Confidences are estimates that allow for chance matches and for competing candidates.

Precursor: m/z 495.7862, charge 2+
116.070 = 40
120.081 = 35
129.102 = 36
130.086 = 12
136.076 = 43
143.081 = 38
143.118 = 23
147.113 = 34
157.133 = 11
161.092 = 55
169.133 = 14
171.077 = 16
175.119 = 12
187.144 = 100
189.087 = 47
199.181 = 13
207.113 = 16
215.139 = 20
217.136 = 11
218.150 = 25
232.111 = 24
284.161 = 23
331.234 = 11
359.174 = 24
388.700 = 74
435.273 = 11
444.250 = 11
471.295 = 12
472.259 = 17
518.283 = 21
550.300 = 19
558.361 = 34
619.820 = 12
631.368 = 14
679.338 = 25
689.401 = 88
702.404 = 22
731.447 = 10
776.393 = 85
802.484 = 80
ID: STLMNLLAK (likely); STIMNLLAK (long shot)
Mass alone cannot separate the I and L versions.
Neutral mass: 989.558 Da
Ion assignments (first sequence): 129.102 [y1-H2O], 130.086 [y1-NH3], 147.113 [y1], 161.092 [a2], 171.077 [b2-H2O], 189.087 [b2], 218.150 [y2], 284.161 [b3-H2O], 331.234 [y3], 359.174 [internal-LMN], 472.259 [internal-LMNL], 558.361 [y5], 689.401 [y6], 802.484 [y7]
Another precursor seems to contribute: TIPEDLFR (2+), giving 175.119 [y1], 215.139 [b2], 435.273 [y3], 550.300 [y4], 679.338 [y5], 776.393 [y6]

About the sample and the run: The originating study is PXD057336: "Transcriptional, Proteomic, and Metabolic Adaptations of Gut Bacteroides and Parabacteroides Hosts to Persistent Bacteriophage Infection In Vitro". Protease for the digest: trypsin. Peptides were fragmented with HCD and the spectra were recorded on Orbitrap Exploris 480.